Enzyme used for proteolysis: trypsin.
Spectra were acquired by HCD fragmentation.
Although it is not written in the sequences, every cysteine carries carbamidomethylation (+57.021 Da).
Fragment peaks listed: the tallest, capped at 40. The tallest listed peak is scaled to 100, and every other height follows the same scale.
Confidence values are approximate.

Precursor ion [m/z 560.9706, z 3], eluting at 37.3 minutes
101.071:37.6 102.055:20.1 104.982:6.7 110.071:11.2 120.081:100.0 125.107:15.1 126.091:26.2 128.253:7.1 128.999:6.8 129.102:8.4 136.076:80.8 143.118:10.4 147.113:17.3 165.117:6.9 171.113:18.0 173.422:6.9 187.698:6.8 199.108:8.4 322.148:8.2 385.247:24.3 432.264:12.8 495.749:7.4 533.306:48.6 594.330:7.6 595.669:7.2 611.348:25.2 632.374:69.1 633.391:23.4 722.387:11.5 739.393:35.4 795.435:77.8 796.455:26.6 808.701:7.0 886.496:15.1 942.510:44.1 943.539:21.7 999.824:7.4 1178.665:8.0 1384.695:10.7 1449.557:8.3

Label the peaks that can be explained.
147.113 = y1, 432.264 = y3, 533.306 = y4, 632.374 = y5, 795.435 = y6, 942.510 = y7, 171.113 = b1, 385.247 = b3, 611.348 = b5, 739.393 = b6, 129.102 = y1-H2O, 143.118 = a1, 199.108 = int TP, 101.071 = Imm-Q, 102.055 = Imm-E, 120.081 = Imm-F, 136.076 = Imm-Y

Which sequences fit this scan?
[+42.0106]-KLTPEQFYVTREK
Assignment confidence: 0.99

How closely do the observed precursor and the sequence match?
The calculated m/z equals 560.9700; accordingly, the error equals +1.0 ppm.

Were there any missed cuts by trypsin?
The number of missed sites is 2: after K1 and R11.